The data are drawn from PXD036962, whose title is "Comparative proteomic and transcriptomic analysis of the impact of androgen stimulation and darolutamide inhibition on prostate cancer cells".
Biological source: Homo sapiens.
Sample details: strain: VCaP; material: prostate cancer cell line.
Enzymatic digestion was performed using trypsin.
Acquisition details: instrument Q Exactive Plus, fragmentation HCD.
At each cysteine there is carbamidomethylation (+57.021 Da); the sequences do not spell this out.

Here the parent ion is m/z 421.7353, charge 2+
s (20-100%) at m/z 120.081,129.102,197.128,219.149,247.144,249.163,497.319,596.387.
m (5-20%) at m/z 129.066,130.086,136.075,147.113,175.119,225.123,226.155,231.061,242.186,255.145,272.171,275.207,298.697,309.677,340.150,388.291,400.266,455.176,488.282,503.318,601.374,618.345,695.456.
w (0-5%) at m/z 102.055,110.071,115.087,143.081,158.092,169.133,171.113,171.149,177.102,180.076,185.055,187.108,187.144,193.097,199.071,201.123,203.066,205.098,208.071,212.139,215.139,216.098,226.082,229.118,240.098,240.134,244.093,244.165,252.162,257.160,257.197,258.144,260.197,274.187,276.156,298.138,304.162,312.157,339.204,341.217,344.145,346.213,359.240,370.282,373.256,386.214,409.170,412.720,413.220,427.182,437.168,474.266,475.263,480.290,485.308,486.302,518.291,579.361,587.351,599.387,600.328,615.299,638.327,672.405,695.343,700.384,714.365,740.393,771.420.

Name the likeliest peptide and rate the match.
1) (pyro)-QIDDLKK - 99%

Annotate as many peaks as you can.
129.102: y1-H2O
130.086: y1-NH3
147.113: y1
197.128: a2
225.123: b2
252.162: y4++
257.197: y2-H2O
275.207: y2
309.677: y5++
312.157: a3
340.150: b3
344.145: internal IDD
370.282: y3-H2O
388.291: y3
413.220: precursor-NH3++
427.182: a4
437.168: b4-H2O
455.176: b4
485.308: y4-H2O
503.318: y4
618.345: y5
Probably mixed in: FVVPKPR, 2+, precursor 421.77. Ions: y1 175.119, b2 247.144, y2 272.171, b3 346.213, y3 400.266, y4 497.319, y5 596.387, y6 695.456